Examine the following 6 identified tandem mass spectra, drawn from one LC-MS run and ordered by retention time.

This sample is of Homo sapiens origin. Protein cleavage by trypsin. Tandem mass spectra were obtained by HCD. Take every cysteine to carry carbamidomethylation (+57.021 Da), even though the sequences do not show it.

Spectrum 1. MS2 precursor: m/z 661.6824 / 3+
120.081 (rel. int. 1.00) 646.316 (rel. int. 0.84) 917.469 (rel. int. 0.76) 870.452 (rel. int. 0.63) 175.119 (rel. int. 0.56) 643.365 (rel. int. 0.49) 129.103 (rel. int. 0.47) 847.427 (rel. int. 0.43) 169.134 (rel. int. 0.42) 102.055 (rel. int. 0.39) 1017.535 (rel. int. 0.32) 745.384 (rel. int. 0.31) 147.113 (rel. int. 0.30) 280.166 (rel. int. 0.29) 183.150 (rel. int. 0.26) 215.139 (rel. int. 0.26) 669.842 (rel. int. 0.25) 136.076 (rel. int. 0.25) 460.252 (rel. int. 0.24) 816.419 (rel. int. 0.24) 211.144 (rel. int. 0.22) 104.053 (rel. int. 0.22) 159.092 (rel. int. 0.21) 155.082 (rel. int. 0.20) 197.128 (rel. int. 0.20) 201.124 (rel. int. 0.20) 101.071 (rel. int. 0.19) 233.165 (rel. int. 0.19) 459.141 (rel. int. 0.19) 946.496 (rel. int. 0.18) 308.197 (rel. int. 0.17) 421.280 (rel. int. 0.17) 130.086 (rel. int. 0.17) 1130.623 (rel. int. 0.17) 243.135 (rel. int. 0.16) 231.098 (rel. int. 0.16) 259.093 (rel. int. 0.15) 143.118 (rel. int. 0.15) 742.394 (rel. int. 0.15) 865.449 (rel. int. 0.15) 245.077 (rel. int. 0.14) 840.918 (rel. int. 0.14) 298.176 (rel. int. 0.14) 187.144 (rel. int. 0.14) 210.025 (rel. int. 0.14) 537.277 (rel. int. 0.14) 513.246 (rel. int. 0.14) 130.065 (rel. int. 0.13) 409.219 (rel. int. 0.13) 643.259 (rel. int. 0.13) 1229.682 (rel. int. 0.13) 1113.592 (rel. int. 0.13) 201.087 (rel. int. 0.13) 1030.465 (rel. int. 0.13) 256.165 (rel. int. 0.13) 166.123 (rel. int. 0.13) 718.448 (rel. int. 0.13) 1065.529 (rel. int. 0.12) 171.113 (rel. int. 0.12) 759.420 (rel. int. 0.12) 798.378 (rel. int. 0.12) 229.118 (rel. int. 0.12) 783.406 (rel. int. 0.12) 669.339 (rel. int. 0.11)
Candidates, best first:
- FPLPTWQPVTAVGEGLDR (0.90)
Elemental formula: C92H139N23O26
Calculated mass: 1982.0262 Da
Backbone bonds with an ion: 8 of 17
Peak labels: immonium Q = 101.071; immonium E = 102.055; immonium F = 120.081; immonium W = 159.092; y1 = 175.119; internal-PVT-H2O = 280.166; internal-PVT = 298.176; internal-PLP = 308.197; y4 = 460.252; internal-PTWQ = 513.246; y6 = 646.316; b6 = 742.394; y7 = 745.384; y8 = 816.419; b7 = 870.452; y9 = 917.469; y11 = 1113.592

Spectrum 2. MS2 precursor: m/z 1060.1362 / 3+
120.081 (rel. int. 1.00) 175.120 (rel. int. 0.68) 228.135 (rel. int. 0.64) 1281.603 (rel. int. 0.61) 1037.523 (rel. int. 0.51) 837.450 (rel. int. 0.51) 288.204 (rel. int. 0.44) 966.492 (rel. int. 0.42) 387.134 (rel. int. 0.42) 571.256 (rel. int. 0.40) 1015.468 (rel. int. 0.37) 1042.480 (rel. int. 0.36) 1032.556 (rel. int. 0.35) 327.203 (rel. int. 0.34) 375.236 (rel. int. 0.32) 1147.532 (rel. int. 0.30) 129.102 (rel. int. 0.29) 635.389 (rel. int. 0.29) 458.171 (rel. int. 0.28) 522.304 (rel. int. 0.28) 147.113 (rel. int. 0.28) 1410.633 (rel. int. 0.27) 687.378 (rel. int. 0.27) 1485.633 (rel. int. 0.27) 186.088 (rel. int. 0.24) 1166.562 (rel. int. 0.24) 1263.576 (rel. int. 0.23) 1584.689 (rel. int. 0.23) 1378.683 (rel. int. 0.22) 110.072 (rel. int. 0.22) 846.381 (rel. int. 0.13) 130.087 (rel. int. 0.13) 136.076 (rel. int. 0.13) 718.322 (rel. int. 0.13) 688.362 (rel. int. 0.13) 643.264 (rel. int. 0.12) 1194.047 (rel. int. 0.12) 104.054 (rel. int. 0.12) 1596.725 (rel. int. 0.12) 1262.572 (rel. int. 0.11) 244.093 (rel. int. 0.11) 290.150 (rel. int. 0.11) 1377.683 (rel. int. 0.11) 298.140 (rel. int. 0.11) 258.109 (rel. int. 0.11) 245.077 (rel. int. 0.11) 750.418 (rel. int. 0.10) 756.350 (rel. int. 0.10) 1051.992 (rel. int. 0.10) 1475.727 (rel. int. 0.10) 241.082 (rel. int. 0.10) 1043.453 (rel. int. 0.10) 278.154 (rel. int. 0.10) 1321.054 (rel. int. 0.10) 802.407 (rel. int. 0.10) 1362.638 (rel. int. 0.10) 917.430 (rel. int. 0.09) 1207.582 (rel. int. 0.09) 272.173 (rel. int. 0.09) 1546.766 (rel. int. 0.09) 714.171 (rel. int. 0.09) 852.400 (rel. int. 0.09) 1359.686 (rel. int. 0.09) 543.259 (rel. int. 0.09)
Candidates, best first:
- [Acetyl]-ALVLDCHYPEDEVGQEDEAESDIFSIR (0.90)
Elemental formula: C136H204N34O52S
Calculated mass: 3177.4085 Da
Backbone bonds with an ion: 12 of 26
Peak labels: immonium H = 110.072; immonium F = 120.081; immonium Y = 136.076; y1 = 175.120; internal-GQ = 186.088; internal-ED = 245.077; internal-QE = 258.109; y2 = 288.204; y3 = 375.236; y4 = 522.304; y5 = 635.389; y6 = 750.418; y7 = 837.450; y8 = 966.492; y9 = 1037.523; y10 = 1166.562; y11 = 1281.603; y12 = 1410.633

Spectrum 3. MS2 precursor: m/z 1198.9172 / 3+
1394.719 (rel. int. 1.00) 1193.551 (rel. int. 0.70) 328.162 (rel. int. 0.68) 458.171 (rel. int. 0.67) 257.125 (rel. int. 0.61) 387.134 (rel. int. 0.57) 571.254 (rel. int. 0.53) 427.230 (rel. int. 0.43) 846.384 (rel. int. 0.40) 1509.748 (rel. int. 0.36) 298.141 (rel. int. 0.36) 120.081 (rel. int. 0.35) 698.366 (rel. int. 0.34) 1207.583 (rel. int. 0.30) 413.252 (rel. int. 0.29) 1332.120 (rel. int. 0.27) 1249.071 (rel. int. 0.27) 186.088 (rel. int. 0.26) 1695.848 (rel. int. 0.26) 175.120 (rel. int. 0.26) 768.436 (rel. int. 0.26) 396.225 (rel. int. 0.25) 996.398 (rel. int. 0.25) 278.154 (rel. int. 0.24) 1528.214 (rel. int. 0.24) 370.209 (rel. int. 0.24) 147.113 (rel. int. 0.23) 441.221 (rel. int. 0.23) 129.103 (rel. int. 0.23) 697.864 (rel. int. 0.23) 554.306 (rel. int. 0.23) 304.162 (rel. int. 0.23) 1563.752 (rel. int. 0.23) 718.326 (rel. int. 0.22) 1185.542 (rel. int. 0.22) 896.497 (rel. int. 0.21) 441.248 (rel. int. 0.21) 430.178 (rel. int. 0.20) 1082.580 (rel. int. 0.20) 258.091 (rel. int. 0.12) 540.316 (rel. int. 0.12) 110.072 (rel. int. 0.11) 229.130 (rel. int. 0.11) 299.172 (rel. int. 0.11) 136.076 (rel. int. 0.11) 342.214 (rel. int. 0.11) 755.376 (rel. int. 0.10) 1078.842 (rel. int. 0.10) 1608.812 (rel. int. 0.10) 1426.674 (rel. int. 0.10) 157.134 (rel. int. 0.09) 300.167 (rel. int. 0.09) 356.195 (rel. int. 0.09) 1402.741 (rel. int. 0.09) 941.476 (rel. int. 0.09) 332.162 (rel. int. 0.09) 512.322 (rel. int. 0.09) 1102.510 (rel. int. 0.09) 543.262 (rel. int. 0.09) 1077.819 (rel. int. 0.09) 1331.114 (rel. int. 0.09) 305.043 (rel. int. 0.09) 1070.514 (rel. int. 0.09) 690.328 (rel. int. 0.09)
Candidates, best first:
- IAGGAAVSDSSSTSMNVYSLSVDPNTWQTLLHER at M+1 (0.85)
Elemental formula: C153H241N43O55S
Calculated mass: 3592.7104 Da
Backbone bonds with an ion: 16 of 33
Peak labels: immonium H = 110.072; immonium Y = 136.076; a2 = 157.134; y1 = 175.120; internal-AGG = 186.088; internal-AGGA = 257.125; b4 = 299.172; y2 = 304.162; a5 = 342.214; b5 = 370.209; a6 = 413.252; y3 = 441.221; b6 = 441.248; a7 = 512.322; b7 = 540.316; y4 = 554.306; y11(2+) = 697.864; y11(2+) isotope = 698.366; y12(2+) = 755.376; y6 = 768.436; y7 = 896.497; y8 = 1082.580; y11 = 1394.719; y25(2+) = 1426.674; y12 = 1509.748; y13 = 1608.812; y14 = 1695.848

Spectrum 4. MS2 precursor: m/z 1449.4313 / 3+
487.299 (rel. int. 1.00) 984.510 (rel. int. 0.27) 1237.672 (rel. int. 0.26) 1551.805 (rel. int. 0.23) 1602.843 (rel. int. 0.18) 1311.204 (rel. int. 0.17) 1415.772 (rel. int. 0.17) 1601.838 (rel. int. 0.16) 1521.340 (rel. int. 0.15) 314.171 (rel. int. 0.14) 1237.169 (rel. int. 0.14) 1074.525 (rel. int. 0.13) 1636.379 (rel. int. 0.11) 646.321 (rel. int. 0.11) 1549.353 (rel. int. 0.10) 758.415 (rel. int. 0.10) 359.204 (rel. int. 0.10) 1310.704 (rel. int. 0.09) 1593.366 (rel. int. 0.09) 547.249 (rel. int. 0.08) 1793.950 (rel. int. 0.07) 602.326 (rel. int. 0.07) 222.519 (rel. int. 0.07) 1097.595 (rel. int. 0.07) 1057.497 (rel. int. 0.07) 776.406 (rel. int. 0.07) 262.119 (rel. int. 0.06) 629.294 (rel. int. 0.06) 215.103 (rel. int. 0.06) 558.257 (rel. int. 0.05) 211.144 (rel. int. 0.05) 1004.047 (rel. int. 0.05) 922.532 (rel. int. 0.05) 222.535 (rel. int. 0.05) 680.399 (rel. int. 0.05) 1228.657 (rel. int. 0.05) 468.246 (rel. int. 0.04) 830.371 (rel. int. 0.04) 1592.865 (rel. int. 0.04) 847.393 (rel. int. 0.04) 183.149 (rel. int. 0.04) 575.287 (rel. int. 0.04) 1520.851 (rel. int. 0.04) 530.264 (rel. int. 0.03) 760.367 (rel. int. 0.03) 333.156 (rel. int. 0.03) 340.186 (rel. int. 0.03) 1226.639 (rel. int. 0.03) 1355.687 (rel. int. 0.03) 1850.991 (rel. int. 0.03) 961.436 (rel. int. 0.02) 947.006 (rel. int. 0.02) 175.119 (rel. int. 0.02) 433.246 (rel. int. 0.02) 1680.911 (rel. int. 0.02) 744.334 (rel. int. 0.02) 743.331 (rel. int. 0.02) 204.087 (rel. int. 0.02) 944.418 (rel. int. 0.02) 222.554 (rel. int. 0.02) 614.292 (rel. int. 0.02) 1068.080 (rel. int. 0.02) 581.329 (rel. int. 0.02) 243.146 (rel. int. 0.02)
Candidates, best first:
- VDVFNANSNLSSGPLPIFPLEQLVNKPVEELPEGVDPSRK at M+1 (0.90)
Elemental formula: C195H310N50O62
Calculated mass: 4344.2642 Da
Backbone bonds with an ion: 24 of 39
Peak labels: internal-PL-CO = 183.149; internal-PL = 211.144; b2 = 215.103; internal-NK = 243.146; internal-FN = 262.119; b3 = 314.171; internal-FNA = 333.156; internal-PLE = 340.186; internal-PLEQ = 468.246; y4 = 487.299; b5-NH3 = 558.257; b5 = 575.287; internal-PLEQL = 581.329; y5 = 602.326; b6-NH3 = 629.294; b6 = 646.321; internal-PLEQLV = 680.399; b7-NH3 = 743.331; b7-NH3 isotope = 744.334; y7 = 758.415; b7 = 760.367; y14(2+) = 776.406; b8-NH3 = 830.371; b8 = 847.393; b9-NH3 = 944.418; y17(2+) = 947.006; b9 = 961.436; y9 = 984.510; b10-NH3 = 1057.497; b10 = 1074.525; y10 = 1097.595; y11 = 1226.639; y22-NH3(2+) = 1228.657; y22(2+) = 1237.169; y22(2+) isotope = 1237.672; y23(2+) = 1310.704; y23(2+) isotope = 1311.204; y12 = 1355.687; y25(2+) = 1415.772; y27(2+) = 1520.851; y27(2+) isotope = 1521.340; y28(2+) = 1549.353; y14 = 1551.805; y29(2+) = 1592.865; y29(2+) isotope = 1593.366; y30(2+) = 1636.379; y16 = 1793.950

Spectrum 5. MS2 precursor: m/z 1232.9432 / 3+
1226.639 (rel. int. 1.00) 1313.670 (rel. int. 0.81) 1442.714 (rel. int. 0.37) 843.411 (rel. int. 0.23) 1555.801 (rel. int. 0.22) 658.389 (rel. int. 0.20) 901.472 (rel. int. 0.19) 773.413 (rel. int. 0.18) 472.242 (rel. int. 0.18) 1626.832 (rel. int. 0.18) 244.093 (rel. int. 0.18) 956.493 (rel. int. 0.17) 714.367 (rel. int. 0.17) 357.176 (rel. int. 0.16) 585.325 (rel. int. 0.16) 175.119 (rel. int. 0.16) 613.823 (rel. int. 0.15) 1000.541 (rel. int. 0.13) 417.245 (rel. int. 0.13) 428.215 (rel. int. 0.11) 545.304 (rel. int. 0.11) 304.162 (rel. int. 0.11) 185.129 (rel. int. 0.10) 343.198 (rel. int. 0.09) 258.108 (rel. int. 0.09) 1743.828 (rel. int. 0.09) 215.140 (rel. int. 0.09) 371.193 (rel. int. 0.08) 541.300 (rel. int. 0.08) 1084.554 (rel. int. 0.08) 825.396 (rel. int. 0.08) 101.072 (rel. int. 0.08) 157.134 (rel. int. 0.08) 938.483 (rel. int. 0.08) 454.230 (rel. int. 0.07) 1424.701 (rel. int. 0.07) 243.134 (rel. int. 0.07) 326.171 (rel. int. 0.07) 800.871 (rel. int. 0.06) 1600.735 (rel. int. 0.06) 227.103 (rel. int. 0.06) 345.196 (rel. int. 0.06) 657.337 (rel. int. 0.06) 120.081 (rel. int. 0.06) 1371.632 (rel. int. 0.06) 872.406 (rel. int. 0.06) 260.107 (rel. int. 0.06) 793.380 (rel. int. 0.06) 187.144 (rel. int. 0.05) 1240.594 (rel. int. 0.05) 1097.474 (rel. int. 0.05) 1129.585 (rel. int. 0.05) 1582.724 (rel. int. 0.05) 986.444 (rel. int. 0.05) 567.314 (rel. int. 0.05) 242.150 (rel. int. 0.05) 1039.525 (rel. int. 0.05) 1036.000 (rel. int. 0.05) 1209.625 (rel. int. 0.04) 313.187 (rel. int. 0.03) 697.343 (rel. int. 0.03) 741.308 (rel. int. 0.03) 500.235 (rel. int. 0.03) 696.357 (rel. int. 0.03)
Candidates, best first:
- TLQELEELQNDSEAIDQLALESPEVQDLQLER at M+1 (0.90)
Elemental formula: C156H255N41O62
Calculated mass: 3694.8061 Da
Backbone bonds with an ion: 23 of 31
Peak labels: immonium Q = 101.072; internal-AI-CO = 157.134; y1 = 175.119; internal-AI = 185.129; a2 = 187.144; b2 = 215.140; internal-PE = 227.103; internal-LQ = 242.150; internal-EL = 243.134; internal-DQ = 244.093; internal-QE = 258.108; y2 = 304.162; internal-QLA = 313.187; b3-NH3 = 326.171; b3 = 343.198; internal-IDQ = 357.176; internal-LQE = 371.193; y3 = 417.245; internal-AIDQ = 428.215; b4-H2O = 454.230; b4 = 472.242; internal-QELE = 500.235; y4 = 545.304; b5-H2O = 567.314; b5 = 585.325; y10(2+) = 613.823; y11(2+) = 657.337; y5 = 658.389; b6-H2O = 696.357; b6-NH3 = 697.343; b6 = 714.367; y6 = 773.413; b7-H2O = 825.396; b7 = 843.411; y7 = 901.472; b8-H2O = 938.483; b8 = 956.493; y8 = 1000.541; b9 = 1084.554; y9 = 1129.585; y10 = 1226.639; y11 = 1313.670; y12-H2O = 1424.701; y12 = 1442.714; y13 = 1555.801; b14-H2O = 1582.724; b14 = 1600.735; y14 = 1626.832

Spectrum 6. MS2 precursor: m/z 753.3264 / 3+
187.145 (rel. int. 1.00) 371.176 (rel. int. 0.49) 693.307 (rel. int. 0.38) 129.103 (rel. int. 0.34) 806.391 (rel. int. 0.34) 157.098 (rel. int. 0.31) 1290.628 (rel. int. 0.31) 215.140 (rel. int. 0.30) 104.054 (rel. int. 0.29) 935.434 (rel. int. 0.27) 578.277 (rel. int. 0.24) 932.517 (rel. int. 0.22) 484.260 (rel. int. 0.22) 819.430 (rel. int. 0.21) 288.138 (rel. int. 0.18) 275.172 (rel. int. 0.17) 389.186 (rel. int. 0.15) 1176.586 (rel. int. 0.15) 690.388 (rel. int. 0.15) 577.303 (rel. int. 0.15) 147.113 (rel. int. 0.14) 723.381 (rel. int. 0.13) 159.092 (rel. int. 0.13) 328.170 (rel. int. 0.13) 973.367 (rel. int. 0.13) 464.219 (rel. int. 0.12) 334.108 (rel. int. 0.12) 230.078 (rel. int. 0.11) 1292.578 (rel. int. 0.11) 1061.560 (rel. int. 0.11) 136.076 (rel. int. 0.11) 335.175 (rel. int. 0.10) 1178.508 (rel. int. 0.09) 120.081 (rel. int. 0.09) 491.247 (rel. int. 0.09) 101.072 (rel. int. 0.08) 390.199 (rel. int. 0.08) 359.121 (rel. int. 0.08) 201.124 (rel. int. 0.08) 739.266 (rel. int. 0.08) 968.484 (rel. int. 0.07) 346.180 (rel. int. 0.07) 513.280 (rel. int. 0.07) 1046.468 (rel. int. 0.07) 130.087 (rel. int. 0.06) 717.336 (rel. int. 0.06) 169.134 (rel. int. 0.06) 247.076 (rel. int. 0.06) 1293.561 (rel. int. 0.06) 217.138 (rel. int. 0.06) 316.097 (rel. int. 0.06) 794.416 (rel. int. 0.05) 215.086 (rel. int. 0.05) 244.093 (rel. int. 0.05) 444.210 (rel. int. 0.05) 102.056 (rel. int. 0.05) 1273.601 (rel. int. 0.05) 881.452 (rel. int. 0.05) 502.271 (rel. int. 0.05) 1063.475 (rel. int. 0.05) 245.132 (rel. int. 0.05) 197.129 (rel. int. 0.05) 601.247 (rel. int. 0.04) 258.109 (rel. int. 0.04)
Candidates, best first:
- [Carbamyl]-LMTIMDSMNDQELDSTDGAK (0.99)
Elemental formula: C89H148N24O38S3
Calculated mass: 2256.9548 Da
Backbone bonds with an ion: 12 of 19
Peak labels: immonium Q = 101.072; immonium E = 102.056; immonium M = 104.054; a1 = 129.103; y1-NH3 = 130.087; y1 = 147.113; b1 = 157.098; internal-TI-CO = 187.145; internal-TI-H2O = 197.129; y2-NH3 = 201.124; internal-TI = 215.140; internal-IM-CO = 217.138; internal-ND = 230.078; internal-DQ = 244.093; internal-IM = 245.132; internal-MD = 247.076; internal-QE = 258.109; y3 = 275.172; b2 = 288.138; internal-MDS-H2O = 316.097; internal-MTI-H2O = 328.170; internal-MDS = 334.108; internal-MTI = 346.180; b3-H2O = 371.176; b3 = 389.186; y4 = 390.199; b4-H2O = 484.260; y5 = 491.247; b4 = 502.271; y6 = 578.277; y7 = 693.307; y8 = 806.391; y9 = 935.434; y10-NH3 = 1046.468